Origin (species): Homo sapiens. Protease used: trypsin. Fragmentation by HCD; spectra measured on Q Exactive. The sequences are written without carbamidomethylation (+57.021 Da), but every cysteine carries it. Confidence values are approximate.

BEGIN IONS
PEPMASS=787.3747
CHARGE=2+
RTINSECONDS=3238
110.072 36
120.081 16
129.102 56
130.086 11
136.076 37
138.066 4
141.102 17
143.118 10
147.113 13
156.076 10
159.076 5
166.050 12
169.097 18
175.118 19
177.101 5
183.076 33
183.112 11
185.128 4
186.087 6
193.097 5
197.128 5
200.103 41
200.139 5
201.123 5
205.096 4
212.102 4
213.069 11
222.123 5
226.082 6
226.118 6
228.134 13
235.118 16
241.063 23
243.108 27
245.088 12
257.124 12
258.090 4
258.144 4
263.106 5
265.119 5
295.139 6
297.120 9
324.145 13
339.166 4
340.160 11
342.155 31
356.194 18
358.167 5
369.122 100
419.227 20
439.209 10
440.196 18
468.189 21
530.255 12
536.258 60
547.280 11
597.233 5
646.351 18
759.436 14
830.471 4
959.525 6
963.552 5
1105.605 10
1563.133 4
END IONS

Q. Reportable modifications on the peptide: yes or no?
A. No.

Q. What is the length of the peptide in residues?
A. 14 residues long.

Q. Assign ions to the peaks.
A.
* 205.096 = y1
* 342.155 = y2
* 439.209 = y3
* 536.258 = y4
* 200.103 = b2
* 257.124 = b3
* 358.167 = b4
* 324.145 = y2-H2O
* 183.076 = b2-NH3
* 340.160 = b4-H2O
* 110.072 = imm H
* 136.076 = imm Y

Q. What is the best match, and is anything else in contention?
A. AQGTPAYSYVPPHW
Confidence: 0.99
Competing matches: none